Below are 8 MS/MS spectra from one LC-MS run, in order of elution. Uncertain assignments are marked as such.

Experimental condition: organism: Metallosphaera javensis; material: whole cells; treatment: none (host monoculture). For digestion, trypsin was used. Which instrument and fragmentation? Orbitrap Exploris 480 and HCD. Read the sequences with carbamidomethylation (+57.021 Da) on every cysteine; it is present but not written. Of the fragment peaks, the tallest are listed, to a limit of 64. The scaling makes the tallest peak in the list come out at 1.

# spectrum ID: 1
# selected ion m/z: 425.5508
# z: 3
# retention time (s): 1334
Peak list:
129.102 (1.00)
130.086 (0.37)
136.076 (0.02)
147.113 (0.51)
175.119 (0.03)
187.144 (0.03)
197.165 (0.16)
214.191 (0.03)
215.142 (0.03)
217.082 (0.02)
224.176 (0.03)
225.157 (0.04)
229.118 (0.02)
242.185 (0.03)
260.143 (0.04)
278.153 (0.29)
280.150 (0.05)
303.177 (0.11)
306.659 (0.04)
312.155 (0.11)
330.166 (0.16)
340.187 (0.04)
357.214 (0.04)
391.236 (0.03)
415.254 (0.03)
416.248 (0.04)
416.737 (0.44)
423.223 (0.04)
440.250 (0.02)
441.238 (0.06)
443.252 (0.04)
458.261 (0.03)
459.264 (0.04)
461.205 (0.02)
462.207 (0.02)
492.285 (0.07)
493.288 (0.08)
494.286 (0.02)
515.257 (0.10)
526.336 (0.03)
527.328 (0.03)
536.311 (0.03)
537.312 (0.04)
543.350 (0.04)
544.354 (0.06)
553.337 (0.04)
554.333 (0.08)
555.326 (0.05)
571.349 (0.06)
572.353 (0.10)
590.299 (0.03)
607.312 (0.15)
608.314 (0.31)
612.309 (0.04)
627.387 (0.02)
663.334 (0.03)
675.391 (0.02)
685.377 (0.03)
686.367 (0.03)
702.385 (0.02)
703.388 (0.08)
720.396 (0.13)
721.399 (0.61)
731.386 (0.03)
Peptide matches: no peptide assigned

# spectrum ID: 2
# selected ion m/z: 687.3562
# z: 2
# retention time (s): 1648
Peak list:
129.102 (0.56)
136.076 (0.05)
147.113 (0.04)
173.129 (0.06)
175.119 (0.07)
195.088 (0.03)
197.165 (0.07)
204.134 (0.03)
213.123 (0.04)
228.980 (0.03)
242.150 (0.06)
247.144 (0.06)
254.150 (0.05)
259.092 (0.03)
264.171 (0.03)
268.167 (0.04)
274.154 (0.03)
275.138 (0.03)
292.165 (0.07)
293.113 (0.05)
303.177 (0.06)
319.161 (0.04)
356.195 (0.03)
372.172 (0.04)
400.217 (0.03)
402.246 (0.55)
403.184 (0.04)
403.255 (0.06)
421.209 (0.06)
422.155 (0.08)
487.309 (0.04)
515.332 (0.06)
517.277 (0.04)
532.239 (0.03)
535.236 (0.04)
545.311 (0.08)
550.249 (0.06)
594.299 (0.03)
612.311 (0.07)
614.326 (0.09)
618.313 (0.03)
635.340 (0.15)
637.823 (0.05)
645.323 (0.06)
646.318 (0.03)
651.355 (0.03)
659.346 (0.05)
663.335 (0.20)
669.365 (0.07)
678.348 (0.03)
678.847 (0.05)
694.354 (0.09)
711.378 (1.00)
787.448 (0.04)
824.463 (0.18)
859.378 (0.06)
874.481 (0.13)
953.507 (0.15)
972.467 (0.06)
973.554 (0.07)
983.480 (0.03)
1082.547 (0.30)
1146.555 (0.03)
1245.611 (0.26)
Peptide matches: no peptide assigned

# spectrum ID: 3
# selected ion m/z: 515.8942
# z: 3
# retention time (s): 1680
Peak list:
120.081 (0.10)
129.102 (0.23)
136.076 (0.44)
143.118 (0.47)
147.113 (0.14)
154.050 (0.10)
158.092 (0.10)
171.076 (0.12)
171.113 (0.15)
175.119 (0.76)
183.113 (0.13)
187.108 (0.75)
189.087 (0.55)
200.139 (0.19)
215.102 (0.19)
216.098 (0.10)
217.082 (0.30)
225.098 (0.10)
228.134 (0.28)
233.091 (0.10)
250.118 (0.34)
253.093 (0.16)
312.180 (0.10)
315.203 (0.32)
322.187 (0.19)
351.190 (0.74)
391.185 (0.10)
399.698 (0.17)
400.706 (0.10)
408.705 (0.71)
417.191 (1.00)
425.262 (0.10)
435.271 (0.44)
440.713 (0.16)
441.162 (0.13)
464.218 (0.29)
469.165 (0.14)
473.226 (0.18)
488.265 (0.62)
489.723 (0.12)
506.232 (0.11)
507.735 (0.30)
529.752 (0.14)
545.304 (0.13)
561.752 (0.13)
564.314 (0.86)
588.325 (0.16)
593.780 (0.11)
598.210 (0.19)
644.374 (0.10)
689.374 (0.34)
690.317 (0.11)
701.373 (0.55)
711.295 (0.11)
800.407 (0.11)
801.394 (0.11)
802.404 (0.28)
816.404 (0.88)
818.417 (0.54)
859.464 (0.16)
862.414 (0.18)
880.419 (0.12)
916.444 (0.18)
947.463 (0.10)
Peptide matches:
- NYEQMGPMM[Oxidation]MK[Methyl]R (0.15)
- NYEQMGPM[Oxidation]MMK[Methyl]R (0.15)
- NYEQMGPMMM[Oxidation]K[Methyl]R (0.10)
Too few site-determining ions to place the modification firmly.
Peak identities under the best match:
- Imm-Y, 136.076
- y1-17, 158.092
- y1, 175.119
- a2, 250.118
- y7(2+), 440.713
- y8(2+), 506.232
- y9-17(2+), 561.752
- y7, 880.419
- y8-64, 947.463

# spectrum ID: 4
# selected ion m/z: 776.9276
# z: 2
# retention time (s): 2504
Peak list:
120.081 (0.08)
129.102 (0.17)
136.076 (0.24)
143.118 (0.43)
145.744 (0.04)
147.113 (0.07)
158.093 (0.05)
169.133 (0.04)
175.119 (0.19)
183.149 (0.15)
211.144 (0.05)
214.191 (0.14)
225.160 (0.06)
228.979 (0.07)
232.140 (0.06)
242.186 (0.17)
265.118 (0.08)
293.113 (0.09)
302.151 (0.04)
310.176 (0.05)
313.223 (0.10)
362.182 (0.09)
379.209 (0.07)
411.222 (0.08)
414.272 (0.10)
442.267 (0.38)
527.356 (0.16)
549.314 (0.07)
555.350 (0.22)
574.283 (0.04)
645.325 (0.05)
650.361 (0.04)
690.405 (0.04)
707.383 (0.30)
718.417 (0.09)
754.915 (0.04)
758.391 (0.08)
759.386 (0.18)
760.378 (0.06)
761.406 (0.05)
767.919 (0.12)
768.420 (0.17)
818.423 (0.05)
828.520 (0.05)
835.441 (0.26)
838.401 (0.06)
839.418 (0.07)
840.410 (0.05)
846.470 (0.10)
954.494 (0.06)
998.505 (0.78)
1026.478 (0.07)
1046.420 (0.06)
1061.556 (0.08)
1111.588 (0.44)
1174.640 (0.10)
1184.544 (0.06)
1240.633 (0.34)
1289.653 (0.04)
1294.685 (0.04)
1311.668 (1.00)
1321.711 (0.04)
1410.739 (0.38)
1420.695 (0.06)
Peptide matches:
- K[Methyl]VAEIYQGTGIFGR (0.90)
Elemental formula: C71H113N19O20
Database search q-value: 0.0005
Peak identities:
- Imm-F, 120.081
- Imm-Y, 136.076
- y1-17, 158.093
- y1, 175.119
- a2, 214.191
- b2-17, 225.160
- y2, 232.140
- b2, 242.186
- b3, 313.223
- y3-17, 362.182
- y3, 379.209
- a4, 414.272
- b4, 442.267
- a5, 527.356
- y5, 549.314
- b5, 555.350
- y6, 650.361
- y7, 707.383
- b6, 718.417
- prec-18(2+), 767.919
- prec-17(2+), 768.420
- y8, 835.441
- b7, 846.470
- y9, 998.505
- b10, 1061.556
- y10, 1111.588
- b11, 1174.640
- y11, 1240.633
- y12, 1311.668
- b12, 1321.711
- y13, 1410.739

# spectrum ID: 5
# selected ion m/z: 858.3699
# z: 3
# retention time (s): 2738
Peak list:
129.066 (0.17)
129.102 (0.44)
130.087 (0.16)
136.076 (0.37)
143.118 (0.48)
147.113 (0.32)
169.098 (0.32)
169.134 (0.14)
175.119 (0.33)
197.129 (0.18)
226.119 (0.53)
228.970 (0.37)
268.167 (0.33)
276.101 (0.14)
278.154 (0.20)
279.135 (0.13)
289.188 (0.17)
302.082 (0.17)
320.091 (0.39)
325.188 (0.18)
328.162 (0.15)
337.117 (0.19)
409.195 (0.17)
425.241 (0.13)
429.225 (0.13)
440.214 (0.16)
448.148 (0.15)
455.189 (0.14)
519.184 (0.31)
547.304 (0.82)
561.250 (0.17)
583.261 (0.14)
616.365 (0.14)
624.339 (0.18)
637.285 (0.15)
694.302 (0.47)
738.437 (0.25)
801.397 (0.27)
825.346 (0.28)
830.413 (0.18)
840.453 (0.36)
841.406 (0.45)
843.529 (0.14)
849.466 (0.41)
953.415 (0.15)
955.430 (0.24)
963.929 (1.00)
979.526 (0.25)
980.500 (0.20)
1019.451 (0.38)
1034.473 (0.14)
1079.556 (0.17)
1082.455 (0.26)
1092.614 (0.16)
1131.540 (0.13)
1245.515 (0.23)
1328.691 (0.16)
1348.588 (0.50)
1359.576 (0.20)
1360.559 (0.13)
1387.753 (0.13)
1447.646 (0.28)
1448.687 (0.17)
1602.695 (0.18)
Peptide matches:
- N[Deamidated]GM[Oxidation]QAQPQVDKNYEQMGPMMMK (0.95)
Elemental formula: C105H169N29O36S5
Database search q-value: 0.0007
Peak identities:
- y1-18, 129.102
- y1-17, 130.087
- Imm-Y, 136.076
- y1, 147.113
- y2, 278.154
- b3-18, 302.082
- b3, 320.091
- int PQV, 325.188
- int QAQ, 328.162
- y3, 409.195
- int PQVD, 440.214
- b4, 448.148
- b5-64, 455.189
- b5, 519.184
- y5, 637.285
- y6, 694.302
- y7, 825.346
- y8, 953.415
- y16-17(2+), 955.430
- y16(2+), 963.929
- y17-17(2+), 1019.451
- y9, 1082.455
- y10, 1245.515
- y11, 1359.576
- y13, 1602.695

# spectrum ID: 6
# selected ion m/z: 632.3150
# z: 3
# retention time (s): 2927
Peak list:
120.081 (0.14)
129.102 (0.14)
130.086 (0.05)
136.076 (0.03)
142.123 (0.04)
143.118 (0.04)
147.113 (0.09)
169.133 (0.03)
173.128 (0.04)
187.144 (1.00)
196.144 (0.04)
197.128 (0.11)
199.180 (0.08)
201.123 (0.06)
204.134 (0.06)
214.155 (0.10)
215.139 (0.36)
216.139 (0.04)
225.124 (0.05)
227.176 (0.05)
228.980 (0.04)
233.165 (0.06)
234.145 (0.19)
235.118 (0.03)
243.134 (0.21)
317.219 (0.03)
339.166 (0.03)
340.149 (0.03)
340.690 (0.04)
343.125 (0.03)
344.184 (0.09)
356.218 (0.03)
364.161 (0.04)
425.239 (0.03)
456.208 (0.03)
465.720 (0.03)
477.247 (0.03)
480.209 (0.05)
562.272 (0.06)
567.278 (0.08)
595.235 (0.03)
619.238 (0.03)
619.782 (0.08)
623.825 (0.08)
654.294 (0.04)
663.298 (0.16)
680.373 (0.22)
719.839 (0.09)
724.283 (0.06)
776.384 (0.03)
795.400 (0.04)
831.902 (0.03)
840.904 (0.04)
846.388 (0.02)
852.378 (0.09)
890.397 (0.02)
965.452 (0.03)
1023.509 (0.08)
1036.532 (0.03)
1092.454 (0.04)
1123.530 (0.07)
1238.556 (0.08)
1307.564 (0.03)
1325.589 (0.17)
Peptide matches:
- TIELISN[Deamidated]GTIKEDMDSK (0.99)
Elemental formula: C79H135N19O32S
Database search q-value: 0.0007
Peak identities:
- y1-18, 129.102
- y1-17, 130.086
- y1, 147.113
- int IS-28, 173.128
- a2, 187.144
- b2-18, 197.128
- int LI-28, 199.180
- int IS, 201.123
- b2, 215.139
- int IE-18, 225.124
- int LI, 227.176
- y2, 234.145
- int IE, 243.134
- b3, 344.184
- int IEL, 356.218
- y4, 480.209
- y10(2+), 562.272
- y5, 595.235
- y11(2+), 619.782
- y12-18(2+), 654.294
- y12(2+), 663.298
- y13(2+), 719.839
- y6, 724.283
- y14(2+), 776.384
- y15-18(2+), 831.902
- y15(2+), 840.904
- y7, 852.378
- y8, 965.452
- y10, 1123.530
- y11, 1238.556
- y12, 1325.589

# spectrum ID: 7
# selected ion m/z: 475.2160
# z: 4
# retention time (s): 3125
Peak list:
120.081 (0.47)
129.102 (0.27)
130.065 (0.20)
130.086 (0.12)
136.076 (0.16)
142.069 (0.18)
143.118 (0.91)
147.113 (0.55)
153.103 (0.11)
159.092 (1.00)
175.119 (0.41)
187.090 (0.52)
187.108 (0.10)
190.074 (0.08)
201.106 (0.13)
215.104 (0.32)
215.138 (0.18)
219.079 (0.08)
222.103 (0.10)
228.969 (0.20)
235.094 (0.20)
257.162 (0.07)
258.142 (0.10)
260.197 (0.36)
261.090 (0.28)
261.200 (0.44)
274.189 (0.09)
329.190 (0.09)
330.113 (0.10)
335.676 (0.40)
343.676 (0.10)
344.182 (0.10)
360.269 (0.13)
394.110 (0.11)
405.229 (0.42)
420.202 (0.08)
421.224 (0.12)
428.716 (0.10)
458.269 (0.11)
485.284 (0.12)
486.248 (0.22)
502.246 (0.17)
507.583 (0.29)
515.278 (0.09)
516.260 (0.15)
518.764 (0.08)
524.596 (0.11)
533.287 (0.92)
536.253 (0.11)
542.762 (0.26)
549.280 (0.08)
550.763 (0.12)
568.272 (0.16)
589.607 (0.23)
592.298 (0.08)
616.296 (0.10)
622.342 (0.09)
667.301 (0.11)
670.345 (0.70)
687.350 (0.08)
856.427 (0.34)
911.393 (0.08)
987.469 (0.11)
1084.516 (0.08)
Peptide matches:
- M[Oxidation]MDMK[Methyl]FPMWHQMVR (0.50)
- MM[Oxidation]DMK[Methyl]FPMWHQMVR (0.30)
- MMDM[Oxidation]K[Methyl]FPMWHQMVR (0.10)
Too few site-determining ions to place the modification firmly.
Peak identities under the best match:
- Imm-F, 120.081
- Imm-W, 159.092
- y1, 175.119
- y2-17, 257.162
- y2, 274.189
- b3-64, 330.113
- y5(2+), 335.676
- b3, 394.110
- y3, 405.229
- y6-17(2+), 420.202
- int MK[Methyl]F, 421.224
- y6(2+), 428.716
- y11(3+), 502.246
- y4-18, 515.278
- y4-17, 516.260
- y4, 533.287
- int DMK[Methyl]F, 536.253
- y8(2+), 542.762
- y9(2+), 616.296
- y5, 670.345
- y10(2+), 687.350
- y6, 856.427
- b7, 911.393
- y7, 987.469
- y8, 1084.516

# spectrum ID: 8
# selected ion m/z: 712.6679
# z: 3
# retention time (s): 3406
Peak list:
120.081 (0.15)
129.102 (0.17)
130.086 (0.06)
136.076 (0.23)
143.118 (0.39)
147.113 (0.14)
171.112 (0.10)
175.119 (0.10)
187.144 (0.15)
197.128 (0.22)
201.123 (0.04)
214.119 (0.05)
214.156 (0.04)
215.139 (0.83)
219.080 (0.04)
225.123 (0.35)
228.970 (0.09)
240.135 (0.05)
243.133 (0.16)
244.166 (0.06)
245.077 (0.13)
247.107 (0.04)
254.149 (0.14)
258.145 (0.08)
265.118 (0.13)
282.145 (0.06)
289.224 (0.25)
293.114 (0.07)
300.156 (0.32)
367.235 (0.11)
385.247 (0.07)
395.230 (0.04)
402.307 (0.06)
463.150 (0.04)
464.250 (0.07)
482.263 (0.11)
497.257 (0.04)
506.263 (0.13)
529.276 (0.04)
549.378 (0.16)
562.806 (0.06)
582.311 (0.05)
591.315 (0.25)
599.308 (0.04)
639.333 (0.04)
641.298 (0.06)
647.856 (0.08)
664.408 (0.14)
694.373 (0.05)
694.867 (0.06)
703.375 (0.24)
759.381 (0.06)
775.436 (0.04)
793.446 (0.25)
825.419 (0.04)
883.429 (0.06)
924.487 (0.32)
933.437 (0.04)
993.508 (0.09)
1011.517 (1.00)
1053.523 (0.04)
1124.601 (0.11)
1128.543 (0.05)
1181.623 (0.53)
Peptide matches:
- EYIDMNAGIGVM[Oxidation]ALGHGNEK selected as M+1 (0.65)
Peak identities:
- y1-18, 129.102
- y1-17, 130.086
- Imm-Y, 136.076
- y1, 147.113
- y2-18, 258.145
- a2, 265.118
- b2, 293.114
- y6, 641.298
- y8, 825.419
- y11, 1128.543